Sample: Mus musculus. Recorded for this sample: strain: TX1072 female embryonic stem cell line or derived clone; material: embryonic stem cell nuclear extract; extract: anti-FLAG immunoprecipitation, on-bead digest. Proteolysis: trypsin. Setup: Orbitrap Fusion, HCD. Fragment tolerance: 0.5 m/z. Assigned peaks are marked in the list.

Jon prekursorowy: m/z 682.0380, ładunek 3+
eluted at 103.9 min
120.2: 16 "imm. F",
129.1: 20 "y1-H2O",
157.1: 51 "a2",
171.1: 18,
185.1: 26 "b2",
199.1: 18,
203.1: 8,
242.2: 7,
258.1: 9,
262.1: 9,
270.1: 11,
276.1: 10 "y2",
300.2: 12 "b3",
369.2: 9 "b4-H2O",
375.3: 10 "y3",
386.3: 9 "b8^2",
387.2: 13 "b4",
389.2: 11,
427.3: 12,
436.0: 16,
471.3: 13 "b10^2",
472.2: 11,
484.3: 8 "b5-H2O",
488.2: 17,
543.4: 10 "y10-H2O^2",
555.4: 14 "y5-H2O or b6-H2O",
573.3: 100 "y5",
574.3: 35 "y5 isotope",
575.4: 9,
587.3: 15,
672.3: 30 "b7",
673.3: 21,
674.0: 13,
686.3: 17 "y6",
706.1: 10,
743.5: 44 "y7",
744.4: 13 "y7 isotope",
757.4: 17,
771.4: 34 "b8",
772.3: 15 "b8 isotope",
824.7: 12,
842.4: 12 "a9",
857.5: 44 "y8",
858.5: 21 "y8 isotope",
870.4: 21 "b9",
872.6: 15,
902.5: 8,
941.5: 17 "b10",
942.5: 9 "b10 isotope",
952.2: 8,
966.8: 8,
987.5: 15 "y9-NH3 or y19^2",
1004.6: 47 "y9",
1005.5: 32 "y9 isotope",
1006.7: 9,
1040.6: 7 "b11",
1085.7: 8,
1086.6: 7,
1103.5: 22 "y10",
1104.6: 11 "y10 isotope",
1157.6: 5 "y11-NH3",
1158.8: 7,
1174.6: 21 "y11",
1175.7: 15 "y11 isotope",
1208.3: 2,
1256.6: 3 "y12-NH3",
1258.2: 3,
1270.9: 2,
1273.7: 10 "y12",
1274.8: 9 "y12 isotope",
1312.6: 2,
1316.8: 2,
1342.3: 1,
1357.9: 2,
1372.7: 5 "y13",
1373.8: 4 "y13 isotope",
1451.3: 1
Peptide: ALDSDAVVVAVFNGLPTVEK, high, 99%
Formula: C92H150N22O30 | Bond coverage: 14 of 19 | Organism: Mus musculus | Neutral mass: 2043.092 Da